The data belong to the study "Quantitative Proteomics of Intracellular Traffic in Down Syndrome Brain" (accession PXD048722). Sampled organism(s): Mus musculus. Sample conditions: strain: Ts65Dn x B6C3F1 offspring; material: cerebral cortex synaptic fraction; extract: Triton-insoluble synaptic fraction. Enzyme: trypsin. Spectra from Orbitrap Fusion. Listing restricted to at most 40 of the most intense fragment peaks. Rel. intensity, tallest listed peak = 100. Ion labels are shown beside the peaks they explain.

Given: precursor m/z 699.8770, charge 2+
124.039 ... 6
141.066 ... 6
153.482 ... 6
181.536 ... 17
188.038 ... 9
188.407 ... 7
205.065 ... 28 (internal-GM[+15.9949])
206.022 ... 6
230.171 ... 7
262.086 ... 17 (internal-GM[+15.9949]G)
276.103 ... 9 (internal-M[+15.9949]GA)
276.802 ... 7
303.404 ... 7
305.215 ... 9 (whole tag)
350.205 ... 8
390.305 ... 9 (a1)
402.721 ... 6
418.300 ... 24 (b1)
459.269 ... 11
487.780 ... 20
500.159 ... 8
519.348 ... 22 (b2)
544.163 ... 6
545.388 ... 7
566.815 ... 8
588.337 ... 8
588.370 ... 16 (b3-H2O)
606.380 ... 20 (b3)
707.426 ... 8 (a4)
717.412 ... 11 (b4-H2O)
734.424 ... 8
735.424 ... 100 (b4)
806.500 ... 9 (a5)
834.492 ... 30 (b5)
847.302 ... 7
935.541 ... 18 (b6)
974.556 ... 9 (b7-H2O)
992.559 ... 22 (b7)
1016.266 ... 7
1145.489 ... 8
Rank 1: [+304.2071]-LTSEVTGM[+15.9949]GAL [0.99]
Modified residues: a TMTpro tag on the N-terminus and oxidation on M8; Calculated monoisotopic mass: 1397.7397 Da; Precursor mass error: -0.2 ppm; Bonds covered: 7 of 10; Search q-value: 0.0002; Source protein: Poly(rC)-binding protein 3 (Pcbp3, P57722); Taxon: Mus musculus; Measured neutral mass: 1397.739 Da; Order not fixed by the main ion series: M8-L11